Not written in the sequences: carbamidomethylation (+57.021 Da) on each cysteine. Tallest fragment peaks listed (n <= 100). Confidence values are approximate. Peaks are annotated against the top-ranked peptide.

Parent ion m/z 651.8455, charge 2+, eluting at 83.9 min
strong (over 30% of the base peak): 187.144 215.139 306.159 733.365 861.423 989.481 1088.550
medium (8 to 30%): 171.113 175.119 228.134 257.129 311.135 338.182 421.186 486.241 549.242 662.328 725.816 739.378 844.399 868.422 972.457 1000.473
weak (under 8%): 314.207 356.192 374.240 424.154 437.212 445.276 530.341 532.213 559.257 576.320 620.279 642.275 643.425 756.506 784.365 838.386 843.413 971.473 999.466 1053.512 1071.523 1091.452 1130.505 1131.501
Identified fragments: 175.12 -> y1 +R; 306.16 -> y2 +M; 421.19 -> y3 +D; 549.24 -> y4 +Q; 662.33 -> y5 +L; 733.37 -> y6 +A; 861.42 -> y7 +Q; 989.48 -> y8 +Q; 1088.55 -> y9 +V; 215.14 -> b2 +TI; 314.21 -> b3 +V; 532.21 -> y4-NH3; 843.41 -> y7-H2O; 844.40 -> y7-NH3; 971.47 -> y8-H2O; 972.46 -> y8-NH3; 486.24 -> y8-H2O^2+; 1071.52 -> y9-NH3; 187.14 -> a2; 228.13 -> VQ internal; 356.19 -> VQQ internal
Likeliest peptide: TIVQQALQDMR
P(correct): 0.99
Molecular formula: C54H95N17O18S
Calculated monoisotopic mass: 1301.6762 Da
Error: +0.2 ppm
Explained intensity: 80%
Backbone bonds with an ion: 9 of 10
From protein: Apolipoprotein B-100 (apoba, A0A1S3SQ44)
Observed mass: 1301.676 Da

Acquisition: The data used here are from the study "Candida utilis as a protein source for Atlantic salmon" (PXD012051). The sample derives from Salmo salar. Sample details: material: blood plasma. Digested with trypsin. Instrument = Q Exactive.